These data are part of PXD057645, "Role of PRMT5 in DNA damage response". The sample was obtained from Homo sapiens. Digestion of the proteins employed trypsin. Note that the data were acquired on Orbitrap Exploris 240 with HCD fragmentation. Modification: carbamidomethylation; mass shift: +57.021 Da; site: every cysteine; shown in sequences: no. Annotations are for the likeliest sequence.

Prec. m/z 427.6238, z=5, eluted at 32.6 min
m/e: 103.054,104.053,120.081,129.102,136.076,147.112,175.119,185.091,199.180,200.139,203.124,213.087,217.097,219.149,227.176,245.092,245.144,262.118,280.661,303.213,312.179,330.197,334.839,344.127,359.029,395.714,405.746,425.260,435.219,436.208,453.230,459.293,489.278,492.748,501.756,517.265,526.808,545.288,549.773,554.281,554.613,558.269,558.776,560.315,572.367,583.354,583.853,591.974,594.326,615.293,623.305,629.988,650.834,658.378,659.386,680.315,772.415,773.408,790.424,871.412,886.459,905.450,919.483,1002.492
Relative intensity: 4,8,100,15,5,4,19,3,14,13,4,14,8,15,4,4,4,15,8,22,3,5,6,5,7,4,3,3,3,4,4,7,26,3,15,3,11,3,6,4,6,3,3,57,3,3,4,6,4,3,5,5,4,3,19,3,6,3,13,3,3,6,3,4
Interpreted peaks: 175.12 -> y1; 303.21 -> y2; 489.28 -> y4; 245.14 -> y4(2+); 560.32 -> y5; 280.66 -> y5(2+); 659.39 -> y6; 330.20 -> y6(2+); 790.42 -> y7; 395.71 -> y7(2+); 905.45 -> y8; 453.23 -> y8(2+); 501.76 -> y9(2+); 334.84 -> y9(3+); 558.78 -> y10(2+); 554.28 -> y14(3+); 591.97 -> y15(3+); 629.99 -> y16(3+); 772.42 -> y7-H2O; 492.75 -> y9-H2O(2+); 549.77 -> y10-H2O(2+); 219.15 -> a2; 185.09 -> int PD-CO; 213.09 -> int PD; 262.12 -> int FN; 344.13 -> int PDM; 545.29 -> int MREK; 104.05 -> imm. M; 120.08 -> imm. F; 554.61 -> y14(3+) M+1
First choice: VFNIMREKNPDMVAGEKR, probability 0.99
Formula: C91H152N28O27S2
Mass error: +0.1 ppm
Bonds covered: 12 of 17
Protein's organism: Homo sapiens
Stretches of unproven order: V1-F2, M5-K8, G15-E16